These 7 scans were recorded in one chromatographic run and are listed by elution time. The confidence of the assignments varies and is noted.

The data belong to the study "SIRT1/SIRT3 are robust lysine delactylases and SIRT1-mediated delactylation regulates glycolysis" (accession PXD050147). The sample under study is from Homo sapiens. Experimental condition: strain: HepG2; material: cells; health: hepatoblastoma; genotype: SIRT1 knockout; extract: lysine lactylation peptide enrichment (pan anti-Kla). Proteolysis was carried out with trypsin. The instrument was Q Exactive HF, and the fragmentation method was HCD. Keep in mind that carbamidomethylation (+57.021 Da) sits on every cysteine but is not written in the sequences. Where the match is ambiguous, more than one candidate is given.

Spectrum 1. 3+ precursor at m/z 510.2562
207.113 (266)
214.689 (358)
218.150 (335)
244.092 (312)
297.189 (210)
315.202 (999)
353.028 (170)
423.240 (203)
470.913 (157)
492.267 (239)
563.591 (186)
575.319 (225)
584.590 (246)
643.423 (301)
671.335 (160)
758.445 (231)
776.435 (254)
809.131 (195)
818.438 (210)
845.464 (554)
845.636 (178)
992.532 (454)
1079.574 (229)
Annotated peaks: 218.15: y2 +AK; 315.20: y3 +P; 643.42: y5 +K[Lactyl]K; 758.45: y6 +D; 845.46: y7 +S; 423.24: y7 2+; 992.53: y8 +F; 1079.57: y9 +S; 297.19: y3-H2O
Peptide call: TSSSSSFSDK[Lactyl]KPAK
Match probability: 40%
Alternative assignments: TSSSSSFSDKK[Lactyl]PAK (prob. 30%)

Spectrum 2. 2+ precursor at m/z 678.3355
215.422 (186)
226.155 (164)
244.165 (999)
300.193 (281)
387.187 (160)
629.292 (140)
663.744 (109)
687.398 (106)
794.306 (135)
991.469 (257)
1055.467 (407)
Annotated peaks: 244.17: y2 +PK; 1055.47: y9; 300.19: b2 +VK[Lactyl]; 226.16: y2-H2O; 991.47: y9-CH4SO; 387.19: internal K[Lactyl]GE
Peptide call: VK[Lactyl]GEYDM[Oxidation]TVPK isolated at M+1
Match probability: 40%

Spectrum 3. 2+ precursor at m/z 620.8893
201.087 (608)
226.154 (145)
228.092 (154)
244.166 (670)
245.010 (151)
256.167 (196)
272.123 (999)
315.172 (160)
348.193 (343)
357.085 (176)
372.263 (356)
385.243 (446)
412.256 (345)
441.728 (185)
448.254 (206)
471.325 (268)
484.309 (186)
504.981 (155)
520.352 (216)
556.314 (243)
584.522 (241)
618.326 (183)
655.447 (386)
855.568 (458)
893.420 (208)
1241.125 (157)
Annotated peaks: 244.17: y2 +PK; 372.26: y3 +K; 471.33: y4 +V; 655.45: y6 +AL; 855.57: y7 +K[Lactyl]; 520.35: y9 2+ +AI; 201.09: b2 +AE; 272.12: b3 +A; 226.15: y2-H2O; 385.24: internal AIK[Lactyl]
Peptide call: AEAIK[Lactyl]ALVKPK isolated at M+1
Match probability: 90%
Calculated mass: 1238.7598 Da; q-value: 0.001

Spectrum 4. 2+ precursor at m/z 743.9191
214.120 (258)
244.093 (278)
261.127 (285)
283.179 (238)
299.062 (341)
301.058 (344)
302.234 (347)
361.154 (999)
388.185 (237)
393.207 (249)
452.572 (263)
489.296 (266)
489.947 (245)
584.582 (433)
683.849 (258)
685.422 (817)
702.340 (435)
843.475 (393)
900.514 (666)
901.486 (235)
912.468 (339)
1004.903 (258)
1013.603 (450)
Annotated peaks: 489.30: y4; 685.42: y6 +PV; 900.51: y8 +TN; 1013.60: y9 +L; 214.12: b2 +NV; 361.15: b3 +M[Oxidation]; 261.13: internal M[Oxidation]I
Peptide call: NVM[Oxidation]ILTNPVAAK[Lactyl]K
Match probability: 75%
Alternative assignments: NVM[Oxidation]ILTNPVAAKK[Lactyl] (prob. 5%)

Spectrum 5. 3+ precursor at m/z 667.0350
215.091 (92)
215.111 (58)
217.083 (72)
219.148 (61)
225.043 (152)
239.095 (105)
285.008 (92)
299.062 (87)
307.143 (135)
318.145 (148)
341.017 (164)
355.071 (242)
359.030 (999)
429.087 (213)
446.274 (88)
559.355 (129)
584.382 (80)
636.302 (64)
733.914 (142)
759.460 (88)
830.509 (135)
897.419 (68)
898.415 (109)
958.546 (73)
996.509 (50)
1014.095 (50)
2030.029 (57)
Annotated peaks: 446.27: y4; 559.36: y5 +L; 759.46: y6 +K[Lactyl]; 830.51: y7 +A; 733.91: y14 2+; 217.08: b2 +SE; 307.14: b6-NH3 2+
Peptide call: SETSKPGPSGLQAK[Lactyl]LASLR
Match probability: 40%

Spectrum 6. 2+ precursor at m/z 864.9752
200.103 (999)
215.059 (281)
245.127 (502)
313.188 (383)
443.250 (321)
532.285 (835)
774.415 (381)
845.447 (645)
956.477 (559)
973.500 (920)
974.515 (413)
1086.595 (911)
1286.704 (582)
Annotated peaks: 532.29: y5; 774.42: y7 +EI; 845.45: y8 +A; 973.50: y9 +Q; 1086.60: y10 +L; 1286.70: y11 +K[Lactyl]; 200.10: b2 +AQ; 313.19: b3 +L; 956.48: y9-NH3; 443.25: internal LEK[Lactyl]
Peptide call: AQLEK[Lactyl]LQAEISQAAR isolated at M+1
Match probability: 90%
Calculated mass: 1726.9214 Da; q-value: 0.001

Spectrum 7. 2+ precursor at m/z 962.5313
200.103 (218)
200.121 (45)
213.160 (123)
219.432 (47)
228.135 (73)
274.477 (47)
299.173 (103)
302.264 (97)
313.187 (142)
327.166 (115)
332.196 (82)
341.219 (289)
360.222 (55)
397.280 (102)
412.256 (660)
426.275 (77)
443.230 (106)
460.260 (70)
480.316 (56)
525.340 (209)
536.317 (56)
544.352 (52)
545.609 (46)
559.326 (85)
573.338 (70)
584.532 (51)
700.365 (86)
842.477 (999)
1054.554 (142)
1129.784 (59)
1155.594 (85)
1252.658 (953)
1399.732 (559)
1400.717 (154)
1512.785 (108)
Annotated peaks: 842.48: y7; 1054.55: y9 +PD; 1155.59: y10 +T; 1252.66: y11 +P; 1399.73: y12 +F; 700.37: y12 2+; 213.16: b2 +LV; 341.22: b3 +Q; 412.26: b4 +A; 525.34: b5 +I; 200.10: internal QA; 228.14: internal VQ; 299.17: internal VQA; 313.19: internal QAI; 332.20: internal AIF; 443.23: internal FPTP
Peptide call: LVQAIFPTPDPAALK[Lactyl]DR
Match probability: 70%